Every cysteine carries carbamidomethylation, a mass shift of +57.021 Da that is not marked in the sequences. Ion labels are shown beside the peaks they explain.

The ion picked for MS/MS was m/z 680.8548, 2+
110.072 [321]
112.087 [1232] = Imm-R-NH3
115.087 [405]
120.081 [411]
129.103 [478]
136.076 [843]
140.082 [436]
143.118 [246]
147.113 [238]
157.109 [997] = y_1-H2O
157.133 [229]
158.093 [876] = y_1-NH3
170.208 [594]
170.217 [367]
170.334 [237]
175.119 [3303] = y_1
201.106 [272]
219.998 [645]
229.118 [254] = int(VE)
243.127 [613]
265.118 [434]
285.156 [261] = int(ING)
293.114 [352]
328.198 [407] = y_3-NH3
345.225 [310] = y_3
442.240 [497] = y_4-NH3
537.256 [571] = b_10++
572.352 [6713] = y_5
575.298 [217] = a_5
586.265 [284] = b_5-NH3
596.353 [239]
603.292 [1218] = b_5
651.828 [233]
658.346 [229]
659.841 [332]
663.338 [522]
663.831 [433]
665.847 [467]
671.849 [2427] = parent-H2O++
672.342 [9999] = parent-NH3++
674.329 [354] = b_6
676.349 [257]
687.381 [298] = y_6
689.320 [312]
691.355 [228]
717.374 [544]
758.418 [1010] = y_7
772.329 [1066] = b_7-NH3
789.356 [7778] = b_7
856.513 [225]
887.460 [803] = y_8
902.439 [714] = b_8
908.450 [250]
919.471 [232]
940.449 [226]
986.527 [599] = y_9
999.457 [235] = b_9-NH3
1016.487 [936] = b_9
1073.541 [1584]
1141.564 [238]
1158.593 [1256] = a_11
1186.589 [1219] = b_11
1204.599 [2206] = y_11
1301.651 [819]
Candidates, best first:
1) RMSVEADINGLR 0.99
Mods: none
Elemental formula: C55H97N19O19S
Calculated monoisotopic mass: 1359.6929 Da
Mass error: +1.6 ppm
Matched intensity: 77%
Bond coverage: 10 of 11
Peptide ends: one end was not made by the enzyme

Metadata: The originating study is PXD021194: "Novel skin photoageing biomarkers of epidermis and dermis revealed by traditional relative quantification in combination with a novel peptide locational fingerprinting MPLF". Organism of origin: Homo sapiens. Experimental condition: material: skin epidermis. The digesting enzyme was trypsin. For these measurements the instrument was Q Exactive and fragmentation was done by HCD.